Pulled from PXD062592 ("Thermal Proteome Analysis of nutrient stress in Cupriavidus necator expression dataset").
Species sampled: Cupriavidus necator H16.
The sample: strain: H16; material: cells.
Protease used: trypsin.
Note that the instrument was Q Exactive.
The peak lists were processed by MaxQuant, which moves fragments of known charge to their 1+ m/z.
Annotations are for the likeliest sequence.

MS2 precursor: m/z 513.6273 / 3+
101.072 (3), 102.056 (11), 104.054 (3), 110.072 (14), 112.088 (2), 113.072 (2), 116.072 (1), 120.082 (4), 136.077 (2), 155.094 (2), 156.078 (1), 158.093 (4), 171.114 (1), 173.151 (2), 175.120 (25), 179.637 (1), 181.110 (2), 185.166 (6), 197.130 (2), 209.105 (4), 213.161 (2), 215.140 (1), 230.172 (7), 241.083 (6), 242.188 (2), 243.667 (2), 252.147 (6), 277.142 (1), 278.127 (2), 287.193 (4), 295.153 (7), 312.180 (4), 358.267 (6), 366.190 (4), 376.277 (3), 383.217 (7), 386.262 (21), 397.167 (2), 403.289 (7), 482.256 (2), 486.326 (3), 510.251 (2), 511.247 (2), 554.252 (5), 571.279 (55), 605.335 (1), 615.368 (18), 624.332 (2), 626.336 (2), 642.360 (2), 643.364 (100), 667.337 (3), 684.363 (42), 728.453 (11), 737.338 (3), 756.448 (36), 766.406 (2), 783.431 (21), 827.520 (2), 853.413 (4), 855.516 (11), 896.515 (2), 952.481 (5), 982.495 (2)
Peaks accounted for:
| m/z | ion |
|---|---|
| 175.120 | y1 +R |
| 312.180 | y2 +H |
| 383.217 | y3 +A |
| 571.279 | y5 +GM |
| 684.363 | y6 +I |
| 783.431 | y7 +V |
| 896.515 | y8 +I |
| 287.193 | b1 +(+229.16)-G |
| 386.262 | b2 +V |
| 643.364 | b4 +QE |
| 756.448 | b5 +I |
| 855.516 | b6 +V |
| 158.093 | y1-NH3 |
| 295.153 | y2-NH3 |
| 366.190 | y3-NH3 |
| 554.252 | y5-NH3 |
| 667.337 | y6-NH3 |
| 766.406 | y7-NH3 |
| 626.336 | b4-NH3 |
| 358.267 | a2 |
| 486.326 | a3 |
| 615.368 | a4 |
| 728.453 | a5 |
| 827.520 | a6 |
| 171.114 | int IG |
| 181.110 | int AH-CO |
| 185.166 | int IV-CO |
| 209.105 | int AH |
| 213.161 | int IV |
| 397.167 | int GMAH |
| 101.072 | immonium Q |
| 102.056 | immonium E |
| 104.054 | immonium M |
| 110.072 | immonium H |
| 112.088 | immonium R-NH3 |
| 230.172 | tag ion |
Best match: (+229.16)-GVQEIVIGMAHR
Match probability: 99%
Calculated mass: 1537.8602 Da; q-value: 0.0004; Source protein: 2-oxoglutarate dehydrogenase E1 component (odhA, Q59106); Protein positions: 254-265; Protein's organism: Cupriavidus necator